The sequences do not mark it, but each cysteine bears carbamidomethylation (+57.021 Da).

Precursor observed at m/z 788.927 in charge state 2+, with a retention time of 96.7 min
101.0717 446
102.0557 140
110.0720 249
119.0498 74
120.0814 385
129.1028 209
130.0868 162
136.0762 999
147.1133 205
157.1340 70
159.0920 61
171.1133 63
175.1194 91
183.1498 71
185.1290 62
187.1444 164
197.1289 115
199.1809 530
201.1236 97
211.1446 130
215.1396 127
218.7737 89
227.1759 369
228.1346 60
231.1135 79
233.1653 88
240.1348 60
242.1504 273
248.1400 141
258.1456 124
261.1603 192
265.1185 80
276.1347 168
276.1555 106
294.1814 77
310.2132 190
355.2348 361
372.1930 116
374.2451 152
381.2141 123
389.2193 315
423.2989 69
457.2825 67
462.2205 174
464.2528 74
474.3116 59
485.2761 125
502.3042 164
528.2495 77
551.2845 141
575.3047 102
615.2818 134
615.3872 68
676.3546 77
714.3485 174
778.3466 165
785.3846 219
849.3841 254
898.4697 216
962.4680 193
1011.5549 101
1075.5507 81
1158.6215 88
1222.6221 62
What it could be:
1) ILQFLLAYSM[+15.9949]SFK, 99%
Formula: C76H117N15O19S
Backbone bonds with an ion: 11 of 12
Measured neutral mass: 1575.839 Da
Residues whose order the peaks leave open: none
What each peak is:
m/z 147.1133: y(1) +K
m/z 294.1814: y(2) +F
m/z 381.2141: y(3) +S
m/z 528.2495: y(4) +M[+15.9949]
m/z 615.2818: y(5) +S
m/z 778.3466: y(6) +Y
m/z 849.3841: y(7) +A
m/z 962.4680: y(8) +L
m/z 1075.5507: y(9) +L
m/z 1222.6221: y(10) +F
m/z 227.1759: b(2) +IL
m/z 355.2348: b(3) +Q
m/z 502.3042: b(4) +F
m/z 615.3872: b(5) +L
m/z 129.1028: y(1)-18
m/z 130.0868: y(1)-17
m/z 464.2528: y(4)-64
m/z 551.2845: y(5)-64
m/z 714.3485: y(6)-64
m/z 785.3846: y(7)-64
m/z 898.4697: y(8)-64
m/z 1011.5549: y(9)-64
m/z 1158.6215: y(10)-64
m/z 485.2761: b(4)-17
m/z 199.1809: a(2)
m/z 474.3116: a(4)
m/z 157.1340: LA-28 internal
m/z 185.1290: LA internal
m/z 233.1653: FL-28 internal
m/z 242.1504: LQ internal
m/z 248.1400: QF-28 internal
m/z 261.1603: FL internal
m/z 276.1347: QF internal
m/z 374.2451: FLL internal
m/z 389.2193: LQF internal
m/z 101.0717: immonium Q
m/z 120.0814: immonium F
m/z 136.0762: immonium Y

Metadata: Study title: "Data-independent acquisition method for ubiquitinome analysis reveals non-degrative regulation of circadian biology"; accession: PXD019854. Biological source: Homo sapiens. Digestion of the proteins employed trypsin. Which instrument and fragmentation? Q Exactive and HCD.